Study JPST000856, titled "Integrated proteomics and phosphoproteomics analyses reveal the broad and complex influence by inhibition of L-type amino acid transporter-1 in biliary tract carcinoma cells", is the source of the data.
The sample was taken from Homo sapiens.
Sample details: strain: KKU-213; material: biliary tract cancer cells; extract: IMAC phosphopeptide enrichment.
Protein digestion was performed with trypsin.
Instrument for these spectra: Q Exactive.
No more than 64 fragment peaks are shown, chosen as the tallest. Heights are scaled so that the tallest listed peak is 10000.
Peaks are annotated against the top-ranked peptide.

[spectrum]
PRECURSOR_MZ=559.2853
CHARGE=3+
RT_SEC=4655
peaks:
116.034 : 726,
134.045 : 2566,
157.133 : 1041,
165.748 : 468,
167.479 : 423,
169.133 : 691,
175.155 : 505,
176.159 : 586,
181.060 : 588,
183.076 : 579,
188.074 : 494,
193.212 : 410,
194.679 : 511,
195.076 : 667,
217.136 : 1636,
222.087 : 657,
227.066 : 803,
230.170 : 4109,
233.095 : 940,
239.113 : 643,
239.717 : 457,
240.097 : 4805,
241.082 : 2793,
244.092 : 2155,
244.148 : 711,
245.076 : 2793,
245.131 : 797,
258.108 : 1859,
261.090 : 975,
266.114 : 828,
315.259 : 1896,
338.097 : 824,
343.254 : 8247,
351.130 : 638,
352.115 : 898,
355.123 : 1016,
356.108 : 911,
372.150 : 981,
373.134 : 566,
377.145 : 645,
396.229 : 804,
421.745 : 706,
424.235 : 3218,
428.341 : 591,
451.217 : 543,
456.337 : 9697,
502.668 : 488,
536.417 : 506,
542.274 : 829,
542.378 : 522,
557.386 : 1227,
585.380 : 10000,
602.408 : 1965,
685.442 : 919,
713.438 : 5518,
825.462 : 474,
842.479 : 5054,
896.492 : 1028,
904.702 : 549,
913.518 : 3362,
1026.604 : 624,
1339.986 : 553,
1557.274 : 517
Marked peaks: 134.045 y1 +D, 343.254 b1 +[TMT6plex]-L, 456.337 b2 +L, 585.380 b3 +E, 713.438 b4 +Q, 842.479 b5 +E, 913.518 b6 +A, 1026.604 b7 +L, 116.034 y1-H2O, 244.092 y2-H2O, 245.076 y2-NH3, 372.150 y3-H2O, 373.134 y3-NH3, 825.462 b5-NH3, 896.492 b6-NH3, 315.259 a1, 428.341 a2, 557.386 a3, 685.442 a4, 217.136 internal-LM-CO, 233.095 internal-ME-CO, 240.097 internal-EQ-H2O, 245.131 internal-LM, 258.108 internal-EQ, 261.090 internal-ME, 230.170 cleaved tag
Rank 1: [TMT6plex]-LLEQEALMEQQD 0.99
PTMs: a TMT 6/10/11-plex tag on the N-terminus
Bond coverage: 8 of 11
Source protein: Formin-like protein 2 (FMNL2, Q96PY5)
Residues: 1002-1013
Specificity: one end was not made by the enzyme
Stretches of unproven order: M8-Q11